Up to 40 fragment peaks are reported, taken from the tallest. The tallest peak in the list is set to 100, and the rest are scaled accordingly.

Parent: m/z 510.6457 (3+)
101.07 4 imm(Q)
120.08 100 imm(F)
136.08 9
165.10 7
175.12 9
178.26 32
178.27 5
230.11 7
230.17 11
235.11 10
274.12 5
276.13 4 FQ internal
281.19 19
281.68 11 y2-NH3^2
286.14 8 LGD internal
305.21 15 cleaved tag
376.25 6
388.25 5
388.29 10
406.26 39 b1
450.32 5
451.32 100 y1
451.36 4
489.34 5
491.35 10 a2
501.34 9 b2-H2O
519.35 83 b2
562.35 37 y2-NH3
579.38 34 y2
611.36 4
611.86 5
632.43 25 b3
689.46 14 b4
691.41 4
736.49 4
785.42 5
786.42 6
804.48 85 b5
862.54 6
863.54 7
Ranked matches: {"(+304.21)-TILGDFQK(+304.21)": "99%"}
Modified residues: a TMTpro tag on the N-terminus and a TMTpro tag on K8
Formula: C58[13C]14H118N12[15N]4O19
Theoretical neutral mass: 1528.9110 Da
Precursor error: +2.8 ppm
Intensity explained: 76%
Backbone bonds with an ion: 7 of 7
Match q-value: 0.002
Protein: Synapse-associated protein 1 (Syap1, Q9D5V6)
Position in protein: 113-120
Taxon: Mus musculus
Neutral mass: 1528.915 Da
Stretches of unproven order: none

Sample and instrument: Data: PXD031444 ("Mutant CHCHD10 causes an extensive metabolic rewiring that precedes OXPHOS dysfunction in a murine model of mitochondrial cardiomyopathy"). Source organism: Mus musculus. Conditions of this sample: material: heart. The proteins had been digested by trypsin. Mass spectrometer Orbitrap Fusion Lumos, fragmentation HCD.